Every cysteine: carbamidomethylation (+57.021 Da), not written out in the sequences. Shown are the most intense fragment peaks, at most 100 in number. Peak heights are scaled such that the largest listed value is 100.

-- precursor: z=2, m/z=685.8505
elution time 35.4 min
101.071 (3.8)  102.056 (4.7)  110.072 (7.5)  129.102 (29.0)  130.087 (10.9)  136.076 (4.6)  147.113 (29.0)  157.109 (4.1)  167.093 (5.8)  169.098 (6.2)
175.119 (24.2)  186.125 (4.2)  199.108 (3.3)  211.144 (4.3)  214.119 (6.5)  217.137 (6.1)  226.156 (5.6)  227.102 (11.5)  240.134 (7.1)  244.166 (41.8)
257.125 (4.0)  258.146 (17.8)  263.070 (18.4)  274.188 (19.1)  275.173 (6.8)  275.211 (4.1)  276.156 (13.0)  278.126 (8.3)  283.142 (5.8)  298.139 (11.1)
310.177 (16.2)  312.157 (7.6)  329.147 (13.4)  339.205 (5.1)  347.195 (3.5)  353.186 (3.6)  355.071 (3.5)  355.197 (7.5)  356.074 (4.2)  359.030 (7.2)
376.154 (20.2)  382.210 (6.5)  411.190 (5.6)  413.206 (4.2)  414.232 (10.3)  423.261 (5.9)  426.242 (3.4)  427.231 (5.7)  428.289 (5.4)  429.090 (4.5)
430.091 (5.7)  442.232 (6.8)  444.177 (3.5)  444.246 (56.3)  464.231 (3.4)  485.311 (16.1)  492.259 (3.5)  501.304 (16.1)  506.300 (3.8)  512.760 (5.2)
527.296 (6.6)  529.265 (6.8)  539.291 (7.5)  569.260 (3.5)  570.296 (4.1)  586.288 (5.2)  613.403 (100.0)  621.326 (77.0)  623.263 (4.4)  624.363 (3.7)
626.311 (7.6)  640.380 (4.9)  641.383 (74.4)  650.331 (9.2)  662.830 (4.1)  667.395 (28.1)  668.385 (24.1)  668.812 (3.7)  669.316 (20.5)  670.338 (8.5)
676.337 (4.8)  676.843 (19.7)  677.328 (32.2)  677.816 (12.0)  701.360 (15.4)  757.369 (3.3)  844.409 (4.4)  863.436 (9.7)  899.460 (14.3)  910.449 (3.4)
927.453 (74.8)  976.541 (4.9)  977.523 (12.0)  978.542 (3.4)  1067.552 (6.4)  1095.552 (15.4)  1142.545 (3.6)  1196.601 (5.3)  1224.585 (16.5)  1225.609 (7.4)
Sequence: RSPSVSSPEPAEK, 0.99
Modified residues: none
Molecular formula: C57H95N17O22
Intensity explained: 33%
Backbone bonds with an ion: 7 of 12
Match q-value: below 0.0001
Taxon: Homo sapiens
Measured neutral mass: 1369.686 Da
Fragment ions: 147.113 [y1] | 276.156 [y2] | 347.195 [y3] | 444.246 [y4] | 670.338 [y6] | 757.369 [y7] | 844.409 [y8] | 527.296 [b5] | 701.360 [b7] | 927.453 [b9] | 464.231 [b9 2+] | 512.760 [b10 2+] | 1095.552 [b11] | 1224.585 [b12] | 129.102 [y1-H2O] | 130.087 [y1-NH3] | 258.146 [y2-H2O] | 426.242 [y4-H2O] | 899.460 [a9] | 1067.552 [a11] | 1196.601 [a12] | 676.843 [precursor-H2O 2+] | 677.328 [precursor-NH3 2+] | 298.139 [internal EPA] | 411.190 [internal SPEP] | 102.056 [imm E]

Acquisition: The sample was obtained from Homo sapiens. The study examines how H3.3K27M oncohistones drive CREB5/ID1 expression to sustain stem-like states in diffuse intrinsic pontine glioma (DIPG) cells, and how CREB5 works with the chromatin remodeler BRG1. This dataset is an anti-Flag immunoprecipitation mass spectrometry experiment in DIPG cells, comparing a Flag-tagged bait with an empty vector control. The sample: material: cells; extract: anti-Flag immunoprecipitation. Proteolysis: trypsin. The instrument in this experiment was Q Exactive HF; ions were fragmented by HCD.